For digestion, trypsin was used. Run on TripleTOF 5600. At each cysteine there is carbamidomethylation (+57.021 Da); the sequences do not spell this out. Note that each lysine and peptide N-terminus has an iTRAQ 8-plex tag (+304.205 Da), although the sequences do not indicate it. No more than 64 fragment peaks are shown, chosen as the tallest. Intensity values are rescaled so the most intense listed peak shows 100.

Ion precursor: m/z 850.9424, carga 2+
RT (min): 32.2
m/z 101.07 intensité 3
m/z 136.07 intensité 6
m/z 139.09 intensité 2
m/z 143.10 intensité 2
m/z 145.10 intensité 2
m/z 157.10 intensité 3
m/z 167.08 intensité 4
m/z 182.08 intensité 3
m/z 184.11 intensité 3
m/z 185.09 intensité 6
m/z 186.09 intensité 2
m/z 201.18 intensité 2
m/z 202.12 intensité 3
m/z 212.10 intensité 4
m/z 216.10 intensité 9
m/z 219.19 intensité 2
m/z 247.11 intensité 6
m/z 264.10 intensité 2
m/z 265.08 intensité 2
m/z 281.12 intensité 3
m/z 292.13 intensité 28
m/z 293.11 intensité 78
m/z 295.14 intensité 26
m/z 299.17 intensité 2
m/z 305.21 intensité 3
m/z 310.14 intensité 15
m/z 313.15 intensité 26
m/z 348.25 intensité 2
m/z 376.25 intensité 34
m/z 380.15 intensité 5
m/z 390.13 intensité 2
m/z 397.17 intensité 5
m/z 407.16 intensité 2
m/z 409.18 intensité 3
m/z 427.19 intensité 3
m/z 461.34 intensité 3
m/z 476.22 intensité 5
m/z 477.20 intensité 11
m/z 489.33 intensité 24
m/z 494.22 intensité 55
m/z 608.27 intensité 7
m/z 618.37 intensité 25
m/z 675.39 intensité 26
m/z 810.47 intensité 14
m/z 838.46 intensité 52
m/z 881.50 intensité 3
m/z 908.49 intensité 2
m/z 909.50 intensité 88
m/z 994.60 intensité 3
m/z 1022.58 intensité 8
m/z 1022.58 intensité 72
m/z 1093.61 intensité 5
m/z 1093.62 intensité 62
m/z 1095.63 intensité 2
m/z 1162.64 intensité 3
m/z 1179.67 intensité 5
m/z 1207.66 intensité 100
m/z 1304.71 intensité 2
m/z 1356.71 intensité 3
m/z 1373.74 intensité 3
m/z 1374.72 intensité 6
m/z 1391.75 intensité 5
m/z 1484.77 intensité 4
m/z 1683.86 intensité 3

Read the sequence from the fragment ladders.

Precursor m/z 850.9424 at 2+ works out to 1699.870 Da neutral mass.

y-ion series, C-terminus onward, starting at 19.018 (water plus a proton):
y1 182.08: +163.06 = Y
y2 310.14: +128.06 = Q
y3 397.17: +87.03 = S
y4 494.22: +97.05 = P
y5 608.27: +114.05 = N
From the last y ion to the whole peptide (MH+): 1092.61 = a stretch that the mass alone does not identify

Reading from the N-terminal end, the b series starts at a proton (1.007):
b1 376.25: +375.24 = A with the terminal +304.21
b2 489.33: +113.08 = L/I
b3 618.37: +129.04 = E
b4 675.39: +57.02 = G
b5 838.46: +163.07 = Y
b6 909.50: +71.04 = A
b7 1022.58: +113.08 = L/I
b8 1093.62: +71.04 = A
b9 1207.66: +114.04 = N
b10 1304.71: +97.05 = P
b11 1391.75: +87.04 = S
Beyond the last b ion, up to the whole peptide (MH+, less water): 291.12 = a gap consistent with Q + Y

Peptide: AIEGYALANPSQY | calculated mass: 1699.872 Da. The steps do not tell L from I, so the letters chosen there are not shown by the ladders.

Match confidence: 99%
Fragment annotation: immonium Q = 101.07 | immonium Y = 136.07 | internal PS-CO = 157.10 | internal PS-H2O = 167.08 | y1 = 182.08 | internal NP-CO = 184.11 | internal PS = 185.09 | internal AN = 186.09 | internal NP = 212.10 | internal SQ = 216.10 | y2-H2O = 292.13 | y2-NH3 = 293.11 | internal PSQ-H2O = 295.14 | internal LAN = 299.17 | y2 = 310.14 | internal PSQ = 313.15 | a1 = 348.25 | b1 = 376.25 | y3-NH3 = 380.15 | y3 = 397.17 | internal NPSQ = 427.19 | a2 = 461.34 | y4-H2O = 476.22 | y4-NH3 = 477.20 | b2 = 489.33 | y4 = 494.22 | y5 = 608.27 | b3 = 618.37 | b4 = 675.39 | a5 = 810.47 | b5 = 838.46 | a6 = 881.50 | b6 = 909.50 | b7 = 1022.58 | b8 = 1093.62 | a9 = 1179.67 | b9 = 1207.66 | b10 = 1304.71 | b11-H2O = 1373.74 | b11-NH3 = 1374.72 | b11 = 1391.75